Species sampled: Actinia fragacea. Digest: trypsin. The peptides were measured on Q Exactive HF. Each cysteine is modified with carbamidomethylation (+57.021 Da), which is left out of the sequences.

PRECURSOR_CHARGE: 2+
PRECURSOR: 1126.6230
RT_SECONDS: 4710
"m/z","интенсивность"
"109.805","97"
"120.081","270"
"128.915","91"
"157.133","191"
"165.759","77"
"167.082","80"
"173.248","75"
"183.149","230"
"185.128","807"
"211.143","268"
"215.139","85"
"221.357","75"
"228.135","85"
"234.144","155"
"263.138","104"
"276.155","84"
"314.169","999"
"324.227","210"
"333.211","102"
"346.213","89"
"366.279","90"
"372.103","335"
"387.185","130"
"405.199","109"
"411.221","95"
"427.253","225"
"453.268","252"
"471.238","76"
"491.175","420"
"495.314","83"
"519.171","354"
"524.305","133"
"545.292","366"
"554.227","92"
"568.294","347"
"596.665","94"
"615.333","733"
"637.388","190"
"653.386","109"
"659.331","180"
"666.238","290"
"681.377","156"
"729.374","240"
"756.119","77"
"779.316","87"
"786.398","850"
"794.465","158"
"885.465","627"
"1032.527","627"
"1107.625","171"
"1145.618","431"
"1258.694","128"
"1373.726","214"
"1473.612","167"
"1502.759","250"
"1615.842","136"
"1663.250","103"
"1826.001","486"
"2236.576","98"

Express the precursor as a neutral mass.
Using (m/z − 1.00728) × 2, the mass is 2251.231 Da.

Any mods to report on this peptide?
Modifications to report: none.

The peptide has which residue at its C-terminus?
Residue: lysine (K).

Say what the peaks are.
y2 +EK 276.16 | y3 +E 405.20 | y5 +PL 615.33 | y6 +N 729.37 | y7 +G 786.40 | y8 +V 885.47 | y9 +F 1032.53 | y10 +L 1145.62 | y11 +L 1258.69 | y12 +D 1373.73 | y13 +E 1502.76 | y14 +L 1615.84 | y16 +PL 1826.00 | b2 +LA 185.13 | b3 +E 314.17 | b4 +L 427.25 | b5 +P 524.31 | b6 +L 637.39 | b10 1107.63 | y3-H2O 387.19 | a2 157.13 | int. LP-CO 183.15 | int. LP 211.14 | int. LPL 324.23 | int. AELP 411.22 | int. ELPL 453.27 | int. PLLED 568.29 | int. PLLEDL 681.38 | immonium F 120.08

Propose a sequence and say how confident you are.
LAELPLLEDLLFVGNPLEEK, almost certain

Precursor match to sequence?
Theoretical m/z = 1126.6249, thus error = -1.6 ppm.